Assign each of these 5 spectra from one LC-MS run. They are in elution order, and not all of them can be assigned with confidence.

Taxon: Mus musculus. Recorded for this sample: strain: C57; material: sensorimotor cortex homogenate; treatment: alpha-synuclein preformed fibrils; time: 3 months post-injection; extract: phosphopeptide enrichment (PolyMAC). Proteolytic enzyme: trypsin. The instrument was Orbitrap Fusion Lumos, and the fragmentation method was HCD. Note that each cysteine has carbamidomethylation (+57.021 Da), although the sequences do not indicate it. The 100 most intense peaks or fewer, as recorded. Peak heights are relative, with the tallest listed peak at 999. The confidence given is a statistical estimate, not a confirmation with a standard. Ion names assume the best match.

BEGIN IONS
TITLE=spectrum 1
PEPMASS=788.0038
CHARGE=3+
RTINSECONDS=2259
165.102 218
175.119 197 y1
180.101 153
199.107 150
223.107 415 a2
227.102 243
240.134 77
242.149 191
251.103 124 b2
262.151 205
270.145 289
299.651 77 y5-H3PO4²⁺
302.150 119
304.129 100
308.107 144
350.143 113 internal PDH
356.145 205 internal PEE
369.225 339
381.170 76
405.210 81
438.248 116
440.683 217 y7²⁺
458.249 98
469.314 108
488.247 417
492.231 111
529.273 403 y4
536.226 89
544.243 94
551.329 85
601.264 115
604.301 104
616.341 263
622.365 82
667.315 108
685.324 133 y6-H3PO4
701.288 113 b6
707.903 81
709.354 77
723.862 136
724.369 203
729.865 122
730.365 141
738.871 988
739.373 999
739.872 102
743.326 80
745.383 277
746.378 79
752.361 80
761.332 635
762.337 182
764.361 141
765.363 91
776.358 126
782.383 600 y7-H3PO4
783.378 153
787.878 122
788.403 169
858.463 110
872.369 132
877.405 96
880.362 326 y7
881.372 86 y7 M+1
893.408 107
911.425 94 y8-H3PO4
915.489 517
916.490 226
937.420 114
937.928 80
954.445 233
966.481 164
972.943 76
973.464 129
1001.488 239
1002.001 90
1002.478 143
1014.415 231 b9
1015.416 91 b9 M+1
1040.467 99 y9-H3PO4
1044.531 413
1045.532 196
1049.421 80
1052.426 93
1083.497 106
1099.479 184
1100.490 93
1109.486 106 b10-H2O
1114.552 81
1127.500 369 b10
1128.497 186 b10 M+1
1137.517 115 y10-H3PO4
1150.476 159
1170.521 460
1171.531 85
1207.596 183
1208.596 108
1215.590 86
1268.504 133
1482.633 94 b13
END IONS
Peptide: SYTPDHPSELPEEPSS[+79.9663]PQER
Posterior probability: 98%
Modified residues: phosphorylation on S16 | Cleavages seen: 7 of 19 | Measured neutral mass: 2360.990 Da | Order taken from the database: S1-Y2, T3-H6, P7-E9, P11-E13, P14-S16, P17-E19

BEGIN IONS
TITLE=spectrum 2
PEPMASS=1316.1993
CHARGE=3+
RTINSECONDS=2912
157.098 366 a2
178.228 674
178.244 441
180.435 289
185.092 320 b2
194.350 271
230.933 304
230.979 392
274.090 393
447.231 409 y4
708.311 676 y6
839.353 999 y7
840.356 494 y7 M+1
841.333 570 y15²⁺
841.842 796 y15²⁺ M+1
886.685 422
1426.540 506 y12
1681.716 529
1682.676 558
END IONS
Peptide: SPPASAGSTEEPTGSGEAADAS[+79.9663]PEPSADEDDLMTCSNAR as its M+2 isotope
Posterior probability: 20%
Other possibilities: SPPAS[+79.9663]AGSTEEPTGSGEAADASPEPSADEDDLMTCSNAR as its M+2 isotope (10%); SPPASAGS[+79.9663]TEEPTGSGEAADASPEPSADEDDLMTCSNAR as its M+2 isotope (10%); SPPASAGST[+79.9663]EEPTGSGEAADASPEPSADEDDLMTCSNAR as its M+2 isotope (5%)
The site of the modification is ambiguous.
Measured neutral mass: 3945.576 Da (M+2 peak)

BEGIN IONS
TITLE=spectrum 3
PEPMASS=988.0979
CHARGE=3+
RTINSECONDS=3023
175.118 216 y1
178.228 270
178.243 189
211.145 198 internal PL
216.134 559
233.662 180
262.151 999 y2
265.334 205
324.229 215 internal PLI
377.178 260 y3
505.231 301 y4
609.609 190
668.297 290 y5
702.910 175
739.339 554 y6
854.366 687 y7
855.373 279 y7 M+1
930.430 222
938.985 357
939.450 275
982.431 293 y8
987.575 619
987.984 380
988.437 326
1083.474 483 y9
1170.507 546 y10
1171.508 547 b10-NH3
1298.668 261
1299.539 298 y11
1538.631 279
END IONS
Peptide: T[+79.9663]TS[+79.9663]KPLISVTAQSSTESTQDAYQDSR as its M+1 isotope
Posterior probability: 5%
Other possibilities: T[+79.9663]TSKPLIS[+79.9663]VTAQSSTESTQDAYQDSR as its M+1 isotope (5%); T[+79.9663]TSKPLISVTAQS[+79.9663]STESTQDAYQDSR as its M+1 isotope (5%); TTS[+79.9663]KPLIS[+79.9663]VTAQSSTESTQDAYQDSR as its M+1 isotope (5%)
The site of the modification is ambiguous.
Measured neutral mass: 2961.272 Da (M+1 peak)

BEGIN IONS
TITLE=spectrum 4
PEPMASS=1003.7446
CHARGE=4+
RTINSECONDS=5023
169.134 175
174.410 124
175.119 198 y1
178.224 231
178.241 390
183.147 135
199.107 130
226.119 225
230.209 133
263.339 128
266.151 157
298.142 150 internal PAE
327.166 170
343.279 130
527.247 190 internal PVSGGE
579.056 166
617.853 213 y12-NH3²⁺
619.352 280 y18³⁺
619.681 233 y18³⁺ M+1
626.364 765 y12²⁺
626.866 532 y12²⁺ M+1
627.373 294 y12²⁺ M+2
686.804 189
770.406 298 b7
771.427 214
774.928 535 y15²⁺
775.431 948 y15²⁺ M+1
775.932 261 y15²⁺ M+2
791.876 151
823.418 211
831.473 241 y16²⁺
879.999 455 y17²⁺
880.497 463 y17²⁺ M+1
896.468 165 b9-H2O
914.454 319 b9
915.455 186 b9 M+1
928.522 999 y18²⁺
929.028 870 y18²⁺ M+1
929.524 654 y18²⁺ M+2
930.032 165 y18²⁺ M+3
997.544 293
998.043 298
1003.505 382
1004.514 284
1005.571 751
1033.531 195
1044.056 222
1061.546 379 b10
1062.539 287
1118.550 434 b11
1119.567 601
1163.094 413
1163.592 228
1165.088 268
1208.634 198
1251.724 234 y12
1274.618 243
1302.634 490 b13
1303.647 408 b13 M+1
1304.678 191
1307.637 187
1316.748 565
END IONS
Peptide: RGLLSQN[+0.9840]GSFGPSPVSGGECS[+79.9663]PPLPAEPPGRPLSATLSR as its M+1 isotope
Posterior probability: 85%
Modified residues: deamidation on N7 and phosphorylation on S21 | Cleavages seen: 11 of 38 | Measured neutral mass: 4010.949 Da (M+1 peak) | Order taken from the database: R1-N7, G8-S9, P12-S13, P14-S21, P25-E27, P28-S38

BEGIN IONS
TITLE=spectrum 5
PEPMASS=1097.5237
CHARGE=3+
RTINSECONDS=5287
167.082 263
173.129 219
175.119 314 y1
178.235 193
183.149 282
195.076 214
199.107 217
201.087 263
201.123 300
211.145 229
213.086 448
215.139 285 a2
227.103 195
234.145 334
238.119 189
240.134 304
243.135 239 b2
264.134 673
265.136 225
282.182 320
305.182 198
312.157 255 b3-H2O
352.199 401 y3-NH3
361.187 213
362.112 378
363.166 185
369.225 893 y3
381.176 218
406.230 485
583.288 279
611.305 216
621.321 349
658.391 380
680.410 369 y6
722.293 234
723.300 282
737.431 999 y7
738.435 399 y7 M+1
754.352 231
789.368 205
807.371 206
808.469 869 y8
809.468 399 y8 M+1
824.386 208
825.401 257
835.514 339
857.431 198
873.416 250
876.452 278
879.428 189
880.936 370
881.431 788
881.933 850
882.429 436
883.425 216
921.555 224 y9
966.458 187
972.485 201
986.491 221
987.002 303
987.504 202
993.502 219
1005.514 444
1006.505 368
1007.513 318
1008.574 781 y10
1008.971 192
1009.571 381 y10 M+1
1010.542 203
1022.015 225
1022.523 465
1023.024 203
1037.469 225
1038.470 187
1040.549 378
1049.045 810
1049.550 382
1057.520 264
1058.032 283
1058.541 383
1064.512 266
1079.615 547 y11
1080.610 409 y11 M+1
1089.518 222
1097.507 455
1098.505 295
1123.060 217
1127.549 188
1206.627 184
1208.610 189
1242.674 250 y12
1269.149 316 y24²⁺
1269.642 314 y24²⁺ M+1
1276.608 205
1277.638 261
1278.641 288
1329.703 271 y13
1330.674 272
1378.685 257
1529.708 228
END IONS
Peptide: ELSS[+79.9663]AVSPPN[+0.9840]LHSDTPTFSYASLAGPTIPPR
Posterior probability: 60%
Other possibilities: ELSSAVS[+79.9663]PPNLHSDTPTFSYASLAGPTIPPR as its M+1 isotope (20%)
Measured neutral mass: 3289.549 Da